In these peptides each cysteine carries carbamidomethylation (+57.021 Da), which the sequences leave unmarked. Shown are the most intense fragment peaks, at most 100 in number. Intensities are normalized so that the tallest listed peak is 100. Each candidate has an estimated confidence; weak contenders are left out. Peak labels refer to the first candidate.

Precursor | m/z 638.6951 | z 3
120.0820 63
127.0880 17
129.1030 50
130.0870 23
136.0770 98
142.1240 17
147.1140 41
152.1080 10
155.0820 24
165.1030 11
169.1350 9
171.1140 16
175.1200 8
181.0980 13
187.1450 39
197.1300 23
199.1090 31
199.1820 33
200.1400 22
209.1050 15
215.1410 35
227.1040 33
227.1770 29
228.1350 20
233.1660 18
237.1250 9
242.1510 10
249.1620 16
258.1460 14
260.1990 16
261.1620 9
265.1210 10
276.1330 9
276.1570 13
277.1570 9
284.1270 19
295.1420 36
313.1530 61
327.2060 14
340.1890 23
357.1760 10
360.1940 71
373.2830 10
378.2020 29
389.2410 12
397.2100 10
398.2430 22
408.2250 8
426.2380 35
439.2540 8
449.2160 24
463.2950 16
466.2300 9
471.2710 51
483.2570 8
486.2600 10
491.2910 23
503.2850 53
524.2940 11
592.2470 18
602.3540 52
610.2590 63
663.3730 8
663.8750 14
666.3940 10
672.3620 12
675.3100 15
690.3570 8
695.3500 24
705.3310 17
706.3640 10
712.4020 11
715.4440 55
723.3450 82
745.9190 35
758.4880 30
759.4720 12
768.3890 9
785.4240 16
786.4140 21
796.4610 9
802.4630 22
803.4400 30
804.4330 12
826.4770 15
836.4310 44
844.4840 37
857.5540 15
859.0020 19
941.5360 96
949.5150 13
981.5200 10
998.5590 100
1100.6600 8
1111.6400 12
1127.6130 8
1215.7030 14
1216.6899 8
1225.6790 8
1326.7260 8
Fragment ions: 147.11 y(1), 276.16 y(2), 389.24 y(3), 503.29 y(4), 602.35 y(5), 715.44 y(6), 844.48 y(7), 941.54 y(8), 471.27 y(8)++, 998.56 y(9), 1111.64 y(10), 1225.68 y(11), 1326.73 y(12), 663.88 y(12)++, 712.40 y(13)++, 215.14 b(2), 378.20 b(3), 491.29 b(4), 803.44 b(7), 129.10 y(1)-H2O, 130.09 y(1)-NH3, 258.15 y(2)-H2O, 486.26 y(4)-NH3, 826.48 y(7)-H2O, 981.52 y(9)-NH3, 197.13 b(2)-H2O, 360.19 b(3)-H2O, 785.42 b(7)-H2O, 786.41 b(7)-NH3, 187.15 a(2), 463.30 a(4), 127.09 internal GP-CO, 155.08 internal GP, 171.11 internal IG, 181.10 internal PT-H2O, 199.11 internal PT, 200.14 internal NI-CO, 227.10 internal PE, 228.14 internal NI, 237.13 internal TY-CO, 249.16 internal YL-CO, 265.12 internal TY, 277.16 internal YL, 284.13 internal GPE, 295.14 internal PTN-H2O, 313.15 internal PTN, 327.21 internal LVN, 340.19 internal PEL, 357.18 internal NLE, 397.21 internal IGPE, 426.24 internal LPTN, 483.26 internal PTNIG, 136.08 immonium Y
Proposed peptide: LTYLPTNIGPELVNLEK
Posterior probability: 99%
Formula: C88H144N20O27 | Error: +6.5 ppm | Intensity explained: 63% | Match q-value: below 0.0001

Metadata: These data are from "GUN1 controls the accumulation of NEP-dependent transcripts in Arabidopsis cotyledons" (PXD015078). The sample derives from Arabidopsis thaliana. Recorded for this sample: strain: Col-0; genotype: wild type; material: seedlings (cotyledons); treatment: lincomycin; time: 6 days after sowing; extract: soluble protein fraction. The protease used was trypsin. Analysis was carried out on Q Exactive.